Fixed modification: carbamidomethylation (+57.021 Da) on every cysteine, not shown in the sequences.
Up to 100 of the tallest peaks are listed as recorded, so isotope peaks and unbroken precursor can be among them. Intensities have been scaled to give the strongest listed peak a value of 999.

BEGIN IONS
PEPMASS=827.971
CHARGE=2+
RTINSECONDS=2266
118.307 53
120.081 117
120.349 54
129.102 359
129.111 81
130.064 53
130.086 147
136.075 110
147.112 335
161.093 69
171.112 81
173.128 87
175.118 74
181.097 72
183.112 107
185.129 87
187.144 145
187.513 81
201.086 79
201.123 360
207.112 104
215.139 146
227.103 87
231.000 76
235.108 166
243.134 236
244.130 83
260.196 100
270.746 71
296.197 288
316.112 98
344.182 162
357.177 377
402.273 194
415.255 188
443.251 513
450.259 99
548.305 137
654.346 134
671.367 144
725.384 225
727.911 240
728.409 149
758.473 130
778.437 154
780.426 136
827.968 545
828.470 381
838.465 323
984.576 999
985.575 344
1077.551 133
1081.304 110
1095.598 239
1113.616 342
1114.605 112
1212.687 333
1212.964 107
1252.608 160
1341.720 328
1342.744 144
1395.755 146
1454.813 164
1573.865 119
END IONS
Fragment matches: 147.112 is y1, 260.196 is y2, 402.273 is y4, 758.473 is y7, 984.576 is y9, 1113.616 is y10, 1212.687 is y11, 1341.720 is y12, 1454.813 is y13, 727.911 is y13 2+, 778.437 is y14 2+, 201.123 is b2, 443.251 is b4, 671.367 is b6, 1395.755 is b13, 129.102 is y1-H2O, 130.086 is y1-NH3, 1095.598 is y10-H2O, 548.305 is y10-H2O 2+, 183.112 is b2-H2O, 296.197 is b3-H2O, 654.346 is b12-NH3 2+, 173.128 is a2, 415.255 is a4, 827.968 is prec 2+, 185.129 is internal AI, 187.144 is internal TI-CO, 215.139 is internal TI, 227.103 is internal EP, 243.134 is internal IE, 344.182 is internal TIE, 728.409 is y13 2+ M+1, 828.470 is prec 2+ M+1, 985.575 is y9 M+1
Plausible peptides:
- VTIEVEPEKLDAAIK, probability 0.99
Molecular formula: C74H127N17O25
Backbone bonds with an ion: 10 of 14
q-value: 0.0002
Organism: Anaerostipes caccae
Observed mass: 1653.927 Da
Order taken from the database: P7-E8, K9-D11

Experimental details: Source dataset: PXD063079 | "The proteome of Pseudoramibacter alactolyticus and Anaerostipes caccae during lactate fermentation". The study's record names Anaerostipes caccae and Pseudoramibacter alactolyticus. Recorded for this sample: material: cells; time: mid-exponential phase. Enzyme used for proteolysis: trypsin. For these measurements the instrument was Q Exactive and fragmentation was done by HCD.